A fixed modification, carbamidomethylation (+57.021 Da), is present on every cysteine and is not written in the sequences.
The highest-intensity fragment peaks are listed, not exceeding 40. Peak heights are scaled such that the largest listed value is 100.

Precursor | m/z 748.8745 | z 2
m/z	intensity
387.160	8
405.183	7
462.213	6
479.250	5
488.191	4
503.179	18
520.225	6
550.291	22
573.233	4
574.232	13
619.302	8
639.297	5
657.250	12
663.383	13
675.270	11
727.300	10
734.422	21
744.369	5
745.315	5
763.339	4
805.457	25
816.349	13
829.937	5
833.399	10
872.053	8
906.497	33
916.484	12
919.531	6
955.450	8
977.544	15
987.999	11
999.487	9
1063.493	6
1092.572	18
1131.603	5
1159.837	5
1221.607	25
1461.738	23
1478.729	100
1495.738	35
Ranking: {"QFEDATAAIAQFGK": "near certain, 99%"}
Formula: C67H101N17O22 | Monoisotopic mass: 1495.7307 Da | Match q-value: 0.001 | Observed mass: 1495.734 Da
Labelled peaks: 550.291 = y5, 663.383 = y6, 734.422 = y7, 805.457 = y8, 906.497 = y9, 977.544 = y10, 1092.572 = y11, 1221.607 = y12, 405.183 = b3, 763.339 = b7, 387.160 = b3-H2O, 503.179 = b4-NH3, 573.233 = b5-H2O, 675.270 = b6-NH3, 745.315 = b7-H2O, 816.349 = b8-H2O

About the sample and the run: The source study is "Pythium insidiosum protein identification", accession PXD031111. The sample was prepared from Pythium sp. PV So7. Experimental condition: strain: Pi-S; material: cell-free culture filtrate; medium: Sabouraud dextrose broth; time: 7 days; treatment: 25 °C (ambient temperature). Cleaved with trypsin. The spectra were recorded on Bruker Daltonics micrOTOF series.